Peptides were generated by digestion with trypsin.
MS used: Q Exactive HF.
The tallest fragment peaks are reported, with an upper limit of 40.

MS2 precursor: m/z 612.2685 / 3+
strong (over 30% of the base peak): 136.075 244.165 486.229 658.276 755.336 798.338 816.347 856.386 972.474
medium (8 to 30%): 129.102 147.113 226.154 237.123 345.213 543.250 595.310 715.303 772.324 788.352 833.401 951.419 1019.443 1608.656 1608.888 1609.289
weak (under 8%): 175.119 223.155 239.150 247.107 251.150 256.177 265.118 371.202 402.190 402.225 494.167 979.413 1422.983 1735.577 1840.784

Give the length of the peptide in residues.
16 amino acid residues.

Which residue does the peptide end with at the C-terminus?
Residue: lysine (K).

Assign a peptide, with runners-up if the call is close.
VRDN(deam)GDGTYTC(cam)SYTPK - 0.99

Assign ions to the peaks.
136.075 Y immonium | 856.386 y7 | 798.338 b8-18 | 486.229 b4 | 755.336 y6 | 244.165 y2 | 816.347 b8 | 658.276 b6 | 595.310 y5 | 715.303 b7 | 129.102 y1-18 | 226.154 y2-18 | 345.213 y3 | 1019.443 y8 | 237.123 internal TY-28 | 147.113 y1 | 788.352 a8 | 951.419 a9 | 543.250 b5 | 371.202 b3 | 979.413 b9 | 239.150 b2-17 | 265.118 internal TY | 256.177 b2 | 247.107 internal TY-18

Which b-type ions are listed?
b2, b3, b4, b5, b6, b7, b8 and b9.